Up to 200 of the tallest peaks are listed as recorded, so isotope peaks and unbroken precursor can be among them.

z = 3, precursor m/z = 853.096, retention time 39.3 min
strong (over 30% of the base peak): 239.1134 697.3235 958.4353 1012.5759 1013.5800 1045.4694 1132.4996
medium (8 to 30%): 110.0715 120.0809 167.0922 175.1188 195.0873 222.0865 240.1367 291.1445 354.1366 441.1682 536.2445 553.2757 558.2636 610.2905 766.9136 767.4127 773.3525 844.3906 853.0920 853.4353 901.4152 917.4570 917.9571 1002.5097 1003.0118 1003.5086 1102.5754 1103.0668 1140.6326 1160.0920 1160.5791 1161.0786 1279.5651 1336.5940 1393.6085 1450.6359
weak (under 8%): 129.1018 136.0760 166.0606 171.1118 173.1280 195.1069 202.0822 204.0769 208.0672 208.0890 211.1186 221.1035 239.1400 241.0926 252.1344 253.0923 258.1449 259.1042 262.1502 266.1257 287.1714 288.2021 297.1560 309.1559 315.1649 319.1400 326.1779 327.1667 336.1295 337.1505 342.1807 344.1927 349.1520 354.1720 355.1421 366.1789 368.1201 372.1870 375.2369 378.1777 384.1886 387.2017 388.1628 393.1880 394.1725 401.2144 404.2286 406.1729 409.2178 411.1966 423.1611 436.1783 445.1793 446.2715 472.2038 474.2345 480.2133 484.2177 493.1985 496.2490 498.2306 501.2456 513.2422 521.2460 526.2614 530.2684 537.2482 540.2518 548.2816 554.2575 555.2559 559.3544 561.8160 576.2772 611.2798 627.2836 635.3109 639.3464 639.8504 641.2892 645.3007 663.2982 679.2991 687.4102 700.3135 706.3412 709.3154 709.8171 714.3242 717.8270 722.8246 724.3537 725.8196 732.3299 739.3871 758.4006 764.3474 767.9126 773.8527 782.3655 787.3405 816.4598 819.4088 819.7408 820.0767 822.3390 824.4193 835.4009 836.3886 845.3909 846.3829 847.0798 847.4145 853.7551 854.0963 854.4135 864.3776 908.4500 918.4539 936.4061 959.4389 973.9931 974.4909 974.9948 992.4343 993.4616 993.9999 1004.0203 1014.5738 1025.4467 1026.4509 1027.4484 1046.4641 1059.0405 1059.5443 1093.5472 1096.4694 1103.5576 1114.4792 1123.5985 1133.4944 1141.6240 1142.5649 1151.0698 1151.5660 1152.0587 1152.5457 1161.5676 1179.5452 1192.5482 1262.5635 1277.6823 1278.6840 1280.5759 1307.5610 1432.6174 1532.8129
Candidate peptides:
1. THDSIGLGEDGPTHQPVEQLASLR	99%
Modified residues: none | Formula: C108H173N33O39 | Calculated monoisotopic mass: 2556.2568 Da | Explained intensity: 41% | Cleavages seen: 20 of 23 | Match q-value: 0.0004 | Neutral mass: 2556.266 Da | Peptide ends: one end was not made by the enzyme
Marked peaks: 1012.58 y9, 239.11 b2, 1013.58 y9 isotope, 766.91 y14^2, 1003.01 y19^2 isotope, 1002.51 y19^2, 1160.09 y22^2, 110.07 H immonium, 767.41 y14^2 isotope, 354.14 b3, 1140.63 y10, 441.17 b4, 1102.58 y21^2, 536.24 b5-H2O, 175.12 y1, 917.46 y17^2, 1003.51 y19^2 2nd isotope, 853.09 prec^3, 917.96 y17^2 isotope, 773.35 b15^2, 816.46 y7, 1151.57 y22-NH3^2, 423.16 b4-H2O, 687.41 y6, 211.12 a2, 526.26 a5, 819.74 y23^3 isotope, 819.41 y23^3, 639.35 y11^2, 554.26 b5, 824.42 y15^2, 973.99 y18^2, 767.91 y14^2 2nd isotope, 561.82 y10-H2O^2, 724.35 b7, 446.27 y4, 1123.60 y10-NH3, 994.00 y19-NH3^2, 1059.54 y20^2 isotope, 611.28 b6, 1277.68 y11, 1025.45 b10, 758.40 y14-NH3^2, 773.85 b15^2 isotope, 1152.06 y22-NH3^2 isotope, 847.08 prec-H2O^3, 1059.04 y20^2, 1151.07 y22-H2O^2, 537.25 b5-H2O isotope, 221.10 b2-H2O, 336.13 b3-H2O, 1532.81 y14, 847.41 prec-H2O^3 isotope, 764.35 b15-H2O^2, 555.26 b5 isotope, 709.32 b14^2, 559.35 y5, 974.49 y18^2 isotope, 375.24 y3, 393.19 internal-GPTH, 1278.68 y11 isotope, 974.99 y18^2 2nd isotope, 700.31 b14-H2O^2, 1262.56 b13-H2O, 709.82 b14^2 isotope, 918.45 y17^2 2nd isotope, 355.14 b3 isotope, 288.20 y2, 1179.55 b12, 1093.55 y21-H2O^2, 908.45 y17-H2O^2, 1026.45 b10 isotope, 639.85 y11^2 isotope, 820.08 y23^3 2nd isotope, 258.14 internal-SIG, 706.34 b7-H2O

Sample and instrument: Proteolytic enzyme: trypsin. Peptides were fragmented with HCD and the spectra were recorded on Q Exactive.